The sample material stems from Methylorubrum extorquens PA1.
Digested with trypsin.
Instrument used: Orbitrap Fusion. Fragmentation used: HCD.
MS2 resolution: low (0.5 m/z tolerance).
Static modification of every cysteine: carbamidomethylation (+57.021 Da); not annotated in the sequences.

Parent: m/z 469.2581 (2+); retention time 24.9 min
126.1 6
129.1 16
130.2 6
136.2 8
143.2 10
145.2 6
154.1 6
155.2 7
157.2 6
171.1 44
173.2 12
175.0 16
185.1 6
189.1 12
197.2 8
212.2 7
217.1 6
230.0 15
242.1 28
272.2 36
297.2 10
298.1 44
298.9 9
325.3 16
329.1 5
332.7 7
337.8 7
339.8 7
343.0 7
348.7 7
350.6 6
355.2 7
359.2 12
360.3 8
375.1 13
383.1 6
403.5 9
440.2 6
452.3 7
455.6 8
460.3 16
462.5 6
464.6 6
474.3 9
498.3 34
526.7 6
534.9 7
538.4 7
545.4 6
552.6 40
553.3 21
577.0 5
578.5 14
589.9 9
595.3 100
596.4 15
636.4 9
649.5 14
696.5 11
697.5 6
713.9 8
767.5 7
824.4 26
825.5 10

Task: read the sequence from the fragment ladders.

Precursor at m/z 469.2581 and 2+, hence neutral mass 936.502 Da.

y ions read from the C-terminal end; the starting point is water plus a proton (19.018):
y1 175.0: +156.0 = R
y2 272.2: +97.2 = P
y4 498.3: +226.1 = a gap that could be E + P, or L/I + L/I
y5 595.3: +97.0 = P
y6 696.5: +101.2 = T
y7 767.5: +71.0 = A
y8 824.4: +56.9 = G
The last y ion falls 113.1 short of MH+, which corresponds to L/I

b series, N-terminal end first, starting from the mass of a proton (1.007):
b2 171.1: +170.1 = a gap that could be A + V, or G + L/I
b3 242.1: +71.0 = A
b5 440.2: +198.1 = a gap that could be P + T, or V + V

What the steps support is LGATP<gap 226.1>PR; they leave the rest open. Read L as L or I.

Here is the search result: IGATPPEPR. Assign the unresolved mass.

PE weighs 226.095, for the gap of 226.1.
Whole peptide: calculated 936.503 Da, measured 936.502.

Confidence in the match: near certain
Fragment ions: 143.2 [a2], 171.1 [b2], 175.0 [y1], 242.1 [b3], 272.2 [y2], 298.1 [y5^2], 325.3 [b4-H2O], 348.7 [y6^2], 383.1 [y3-H2O], 440.2 [b5], 460.3 [precursor-H2O^2], 498.3 [y4], 595.3 [y5], 596.4 [y5 iso1], 696.5 [y6], 697.5 [y6 iso1], 767.5 [y7], 824.4 [y8], 825.5 [y8 iso1]